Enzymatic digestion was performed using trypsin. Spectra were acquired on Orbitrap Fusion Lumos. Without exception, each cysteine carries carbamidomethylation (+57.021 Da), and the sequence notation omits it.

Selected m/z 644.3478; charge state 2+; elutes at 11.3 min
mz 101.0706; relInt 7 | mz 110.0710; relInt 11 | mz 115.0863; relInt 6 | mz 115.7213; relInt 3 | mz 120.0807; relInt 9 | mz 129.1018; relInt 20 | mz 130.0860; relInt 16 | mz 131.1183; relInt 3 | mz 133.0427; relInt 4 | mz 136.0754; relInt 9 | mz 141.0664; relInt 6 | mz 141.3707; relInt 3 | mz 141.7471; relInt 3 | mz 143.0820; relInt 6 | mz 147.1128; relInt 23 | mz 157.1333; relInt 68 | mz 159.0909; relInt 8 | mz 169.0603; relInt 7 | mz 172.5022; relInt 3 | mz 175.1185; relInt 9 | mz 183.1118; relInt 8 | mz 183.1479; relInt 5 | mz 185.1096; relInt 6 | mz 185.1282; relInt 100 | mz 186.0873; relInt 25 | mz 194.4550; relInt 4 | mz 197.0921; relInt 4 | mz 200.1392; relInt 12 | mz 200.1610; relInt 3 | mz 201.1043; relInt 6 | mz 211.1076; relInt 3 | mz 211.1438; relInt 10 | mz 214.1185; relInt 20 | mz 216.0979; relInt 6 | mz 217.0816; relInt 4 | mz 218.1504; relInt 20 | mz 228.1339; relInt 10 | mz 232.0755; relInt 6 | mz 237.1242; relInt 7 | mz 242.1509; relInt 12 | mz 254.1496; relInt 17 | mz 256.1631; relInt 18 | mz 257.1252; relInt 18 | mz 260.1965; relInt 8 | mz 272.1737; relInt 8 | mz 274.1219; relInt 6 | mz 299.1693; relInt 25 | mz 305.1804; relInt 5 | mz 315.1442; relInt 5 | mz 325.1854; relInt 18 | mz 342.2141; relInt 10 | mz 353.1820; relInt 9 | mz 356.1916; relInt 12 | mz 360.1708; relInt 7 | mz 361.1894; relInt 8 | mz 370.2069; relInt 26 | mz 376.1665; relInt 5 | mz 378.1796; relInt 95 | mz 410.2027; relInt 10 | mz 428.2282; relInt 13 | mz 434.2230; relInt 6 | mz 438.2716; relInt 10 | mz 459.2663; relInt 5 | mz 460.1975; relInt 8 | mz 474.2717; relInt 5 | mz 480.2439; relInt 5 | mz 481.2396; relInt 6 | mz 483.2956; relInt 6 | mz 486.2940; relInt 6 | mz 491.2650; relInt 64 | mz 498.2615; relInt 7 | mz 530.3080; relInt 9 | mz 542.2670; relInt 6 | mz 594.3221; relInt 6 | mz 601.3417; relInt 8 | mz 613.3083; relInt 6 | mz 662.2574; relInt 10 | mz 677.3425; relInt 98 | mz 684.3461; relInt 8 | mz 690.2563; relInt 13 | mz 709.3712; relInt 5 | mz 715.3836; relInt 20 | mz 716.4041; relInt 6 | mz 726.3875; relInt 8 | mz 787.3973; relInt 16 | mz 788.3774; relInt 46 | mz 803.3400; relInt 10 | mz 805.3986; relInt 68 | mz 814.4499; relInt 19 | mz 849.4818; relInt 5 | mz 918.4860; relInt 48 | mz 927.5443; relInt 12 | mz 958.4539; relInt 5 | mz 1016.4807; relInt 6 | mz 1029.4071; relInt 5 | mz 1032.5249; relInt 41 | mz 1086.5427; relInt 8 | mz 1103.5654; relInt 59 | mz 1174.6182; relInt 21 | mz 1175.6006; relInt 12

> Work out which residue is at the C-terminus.
Lysine [K].

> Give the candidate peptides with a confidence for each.
IAANLQWICAK [almost certain, 99%]

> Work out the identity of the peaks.
101.0706: imm Q | 115.0863: internal AA-CO | 129.1018: y1-H2O | 130.0860: y1-NH3 | 133.0427: imm C(cam) | 143.0820: internal AA | 147.1128: y1 | 157.1333: a2 | 159.0909: imm W | 185.1282: b2 | 186.0873: internal AN | 200.1392: y2-H2O | 218.1504: y2 | 228.1339: internal NL | 232.0755: internal CA | 242.1509: internal LQ | 256.1631: b3 | 257.1252: internal AAN | 274.1219: internal IC | 299.1693: internal ANL | 315.1442: internal QW | 342.2141: a4 | 353.1820: b4-NH3 | 356.1916: internal NLQ | 360.1708: y3-H2O | 370.2069: b4 | 378.1796: y3 | 428.2282: internal LQW | 460.1975: internal WIC | 483.2956: b5 | 491.2650: y4 | 594.3221: b6-NH3 | 677.3425: y5 | 788.3774: y6-NH3 | 805.3986: y6 | 918.4860: y7 | 1032.5249: y8 | 1086.5427: y9-NH3 | 1103.5654: y9 | 1174.6182: y10

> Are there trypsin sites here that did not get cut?
Zero.